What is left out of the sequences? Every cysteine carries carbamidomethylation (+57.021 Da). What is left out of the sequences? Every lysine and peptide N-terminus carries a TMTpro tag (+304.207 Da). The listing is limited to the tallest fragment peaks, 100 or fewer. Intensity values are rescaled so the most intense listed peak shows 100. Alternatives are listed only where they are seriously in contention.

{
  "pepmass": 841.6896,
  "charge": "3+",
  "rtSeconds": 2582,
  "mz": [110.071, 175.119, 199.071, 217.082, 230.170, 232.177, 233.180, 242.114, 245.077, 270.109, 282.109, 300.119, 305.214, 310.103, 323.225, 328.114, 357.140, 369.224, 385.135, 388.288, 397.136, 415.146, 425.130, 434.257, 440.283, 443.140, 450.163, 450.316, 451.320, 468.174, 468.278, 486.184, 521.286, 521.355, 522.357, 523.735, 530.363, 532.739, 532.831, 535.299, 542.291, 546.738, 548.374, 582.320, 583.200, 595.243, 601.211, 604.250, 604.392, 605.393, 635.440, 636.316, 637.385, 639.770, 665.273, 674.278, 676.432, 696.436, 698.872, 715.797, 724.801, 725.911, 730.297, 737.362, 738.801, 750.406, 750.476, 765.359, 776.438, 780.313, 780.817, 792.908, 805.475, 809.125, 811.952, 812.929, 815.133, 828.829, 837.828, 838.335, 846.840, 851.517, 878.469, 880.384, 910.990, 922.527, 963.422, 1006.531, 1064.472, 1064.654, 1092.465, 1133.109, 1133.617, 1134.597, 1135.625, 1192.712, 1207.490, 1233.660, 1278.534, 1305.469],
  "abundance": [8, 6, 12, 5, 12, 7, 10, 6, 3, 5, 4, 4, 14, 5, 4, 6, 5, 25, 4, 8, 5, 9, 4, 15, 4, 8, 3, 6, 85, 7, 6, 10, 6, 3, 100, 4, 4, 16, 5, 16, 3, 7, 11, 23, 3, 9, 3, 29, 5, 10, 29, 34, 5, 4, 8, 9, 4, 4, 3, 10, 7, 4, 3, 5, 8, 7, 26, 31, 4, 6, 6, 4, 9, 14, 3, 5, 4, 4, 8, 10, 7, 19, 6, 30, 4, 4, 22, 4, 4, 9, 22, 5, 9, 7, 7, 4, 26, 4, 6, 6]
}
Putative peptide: ESDEDT(ph)EDAS(ph)ETDLAK
Confidence: 98%
Chemical formula: C84[13C]14H159N19[15N]4O49P2; Theoretical neutral mass: 2522.0483 Da; Error: -0.5 ppm; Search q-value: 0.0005; Source protein: Sin3 histone deacetylase corepressor complex component SDS3 (SUDS3, Q9H7L9); Observed mass: 2522.047 Da; Order taken from the database: T6-D8, A9-E11, T12-D13
Identified fragments: [(199.07, "int. TD-H2O"), (217.08, "int. TD"), (245.08, "int. DE"), (305.21, "cleaved tag"), (434.26, "b1"), (451.32, "y1"), (521.29, "b2"), (522.36, "y2"), (635.44, "y3"), (636.32, "b3"), (737.36, "a4"), (765.36, "b4"), (851.52, "y5"), (880.38, "b5"), (963.42, "b6-H3PO4"), (1092.47, "b7-H3PO4"), (1207.49, "b8-H3PO4"), (1278.53, "b9-H3PO4"), (1305.47, "b8")]

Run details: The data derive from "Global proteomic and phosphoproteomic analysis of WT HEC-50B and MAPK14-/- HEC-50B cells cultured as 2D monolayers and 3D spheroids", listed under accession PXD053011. The sample originates from Homo sapiens. Peptides were generated by digestion with trypsin. The mass spectrometer used was Orbitrap Exploris 480, with HCD as the fragmentation method.